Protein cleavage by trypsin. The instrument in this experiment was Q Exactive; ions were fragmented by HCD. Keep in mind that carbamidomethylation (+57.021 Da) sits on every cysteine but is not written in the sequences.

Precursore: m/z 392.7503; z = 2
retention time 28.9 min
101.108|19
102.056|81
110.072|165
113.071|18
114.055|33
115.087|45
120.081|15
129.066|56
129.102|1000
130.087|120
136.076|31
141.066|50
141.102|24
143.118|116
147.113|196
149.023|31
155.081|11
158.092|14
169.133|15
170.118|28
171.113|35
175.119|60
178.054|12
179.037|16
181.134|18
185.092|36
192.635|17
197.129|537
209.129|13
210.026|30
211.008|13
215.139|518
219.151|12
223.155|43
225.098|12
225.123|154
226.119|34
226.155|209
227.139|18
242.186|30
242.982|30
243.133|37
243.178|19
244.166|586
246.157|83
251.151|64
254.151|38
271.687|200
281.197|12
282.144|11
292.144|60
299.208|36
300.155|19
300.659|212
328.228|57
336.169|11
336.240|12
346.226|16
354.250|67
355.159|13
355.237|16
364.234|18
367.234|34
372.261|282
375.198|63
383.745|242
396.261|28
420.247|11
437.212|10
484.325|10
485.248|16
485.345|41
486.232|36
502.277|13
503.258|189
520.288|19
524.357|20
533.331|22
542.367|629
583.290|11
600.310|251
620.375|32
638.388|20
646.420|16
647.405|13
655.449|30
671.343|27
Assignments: [(101.108, "imm K"), (102.056, "a1"), (129.102, "y1-H2O"), (130.087, "y1-NH3"), (143.118, "int LG-CO"), (147.113, "y1"), (171.113, "int LG"), (215.139, "a2"), (225.123, "b2-H2O"), (226.155, "y2-H2O"), (227.139, "y2-NH3"), (242.186, "int LK"), (243.133, "b2"), (243.178, "y4(2+)"), (244.166, "y2"), (271.687, "y5(2+)"), (282.144, "b3-H2O"), (299.208, "int GLK"), (300.155, "b3"), (328.228, "y6(2+)"), (354.250, "y3-H2O"), (355.237, "y3-NH3"), (372.261, "y3"), (383.745, "precursor-H2O(2+)"), (396.261, "int GLKP"), (485.345, "y4"), (542.367, "y5"), (620.375, "b6-H2O"), (638.388, "b6"), (655.449, "y6")]
Peptide candidates:
1) ELGLKPK (confident)
Mods: none
Theoretical neutral mass: 783.4854 Da
Precursor error: +0.8 ppm
Backbone bonds with an ion: 6 of 6
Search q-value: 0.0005
Observed mass: 783.486 Da
Stretches of unproven order: none